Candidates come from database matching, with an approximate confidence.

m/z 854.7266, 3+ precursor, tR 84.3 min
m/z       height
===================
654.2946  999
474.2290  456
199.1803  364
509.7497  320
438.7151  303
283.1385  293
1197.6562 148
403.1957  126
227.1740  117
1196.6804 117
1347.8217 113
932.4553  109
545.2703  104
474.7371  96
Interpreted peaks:
  283.1385 int. PGQ
  654.2946 y5
Matches:
1. YQQATAAAAAAAAGMPGQFMPPMFY [about even, 60%]
Neutral mass: 2561.158 Da

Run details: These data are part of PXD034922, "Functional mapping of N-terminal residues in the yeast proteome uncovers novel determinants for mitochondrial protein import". Species of origin: Saccharomyces cerevisiae. The sample was digested using trypsin. The peptide ions were fragmented by HCD; the mass spectrometer was Q Exactive.